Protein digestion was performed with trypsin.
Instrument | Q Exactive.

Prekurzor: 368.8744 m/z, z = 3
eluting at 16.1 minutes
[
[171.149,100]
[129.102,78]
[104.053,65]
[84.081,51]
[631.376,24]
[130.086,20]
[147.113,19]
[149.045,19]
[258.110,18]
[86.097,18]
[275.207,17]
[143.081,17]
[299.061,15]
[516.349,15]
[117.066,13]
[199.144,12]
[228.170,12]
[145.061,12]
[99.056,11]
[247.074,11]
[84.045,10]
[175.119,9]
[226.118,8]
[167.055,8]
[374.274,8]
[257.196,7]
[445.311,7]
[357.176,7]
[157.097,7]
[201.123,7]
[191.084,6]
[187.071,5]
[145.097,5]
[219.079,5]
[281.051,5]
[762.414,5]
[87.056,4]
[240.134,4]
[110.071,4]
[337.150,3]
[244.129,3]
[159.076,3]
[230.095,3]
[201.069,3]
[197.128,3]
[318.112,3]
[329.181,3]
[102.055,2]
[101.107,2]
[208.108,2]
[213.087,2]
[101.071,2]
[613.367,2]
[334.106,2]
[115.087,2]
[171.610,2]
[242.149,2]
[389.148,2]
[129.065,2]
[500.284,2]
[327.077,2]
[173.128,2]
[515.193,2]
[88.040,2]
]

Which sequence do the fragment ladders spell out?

The 3+ precursor at m/z 368.8744 corresponds to a neutral mass of 1103.601 Da.

y ladder, read from the C-terminal end, beginning with water plus a proton (19.018):
y1 147.113: +128.095 = K
y2 275.207: +128.094 = K
y3 374.274: +99.067 = V
y4 445.311: +71.037 = A
y5 516.349: +71.038 = A
y6 631.376: +115.027 = D
y7 762.414: +131.038 = M
From the final y ion to the whole peptide (MH+): 342.19 = a gap that could be R + W

The steps fix [342.19 Da]MDAAVKK, where a mass stands for residues that they leave open.

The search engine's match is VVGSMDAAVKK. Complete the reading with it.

VVGS accounts for the 342.19 gap (calc. 342.190).
Total: 1103.601 Da calculated, 1103.601 Da from the precursor.

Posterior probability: 99%
Annotation:
84.081	K-NH3 immonium
88.040	D immonium
101.107	K immonium
104.053	M immonium
115.087	internal-AA-CO
117.066	internal-GS-CO
129.102	y1-H2O
130.086	y1-NH3
143.081	internal-AA
145.061	internal-GS
147.113	y1
157.097	internal-VG
159.076	internal-DA-CO
171.149	a2
187.071	internal-DA
191.084	internal-SM-CO
199.144	b2
201.069	internal-SM-H2O
219.079	internal-SM
226.118	internal-VGS-H2O
228.170	a3
242.149	internal-AAV
244.129	internal-VGS
247.074	internal-MD
257.196	y2-H2O
258.110	internal-DAA
275.207	y2
318.112	internal-MDA
334.106	internal-SMD
357.176	internal-DAAV
374.274	y3
389.148	internal-MDAA
445.311	y4
516.349	y5
613.367	y6-H2O
631.376	y6
762.414	y7